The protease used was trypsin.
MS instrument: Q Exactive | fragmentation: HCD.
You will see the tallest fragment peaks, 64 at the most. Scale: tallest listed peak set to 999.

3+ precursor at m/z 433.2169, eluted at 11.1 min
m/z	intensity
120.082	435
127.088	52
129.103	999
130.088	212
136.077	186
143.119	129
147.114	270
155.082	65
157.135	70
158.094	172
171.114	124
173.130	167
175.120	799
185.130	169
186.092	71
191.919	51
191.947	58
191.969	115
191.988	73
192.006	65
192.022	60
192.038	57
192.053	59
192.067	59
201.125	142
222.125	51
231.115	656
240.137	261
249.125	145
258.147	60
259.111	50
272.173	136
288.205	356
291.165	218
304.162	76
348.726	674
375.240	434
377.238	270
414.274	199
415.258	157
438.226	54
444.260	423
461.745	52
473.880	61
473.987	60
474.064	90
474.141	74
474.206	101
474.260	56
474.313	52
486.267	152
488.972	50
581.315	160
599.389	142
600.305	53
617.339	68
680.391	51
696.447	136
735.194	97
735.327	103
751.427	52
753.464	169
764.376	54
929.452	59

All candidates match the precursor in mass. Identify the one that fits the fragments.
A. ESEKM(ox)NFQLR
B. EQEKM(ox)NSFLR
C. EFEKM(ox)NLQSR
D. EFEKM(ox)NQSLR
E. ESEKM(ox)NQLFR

Answer: D
Matched b and y ion counts: 2 for A, 2 for B, 3 for C, 5 for D and 1 for E.

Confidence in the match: 0.99
Annotation: {"y1": 175.120, "y2": 288.205, "y3": 375.240, "y5": 617.339, "y6": 764.376, "y1-NH3": 158.094, "y4-NH3": 486.267, "y5-NH3": 600.305, "y7-NH3 2+": 438.226, "b2-H2O": 259.111, "a2": 249.125, "imm. F": 120.082}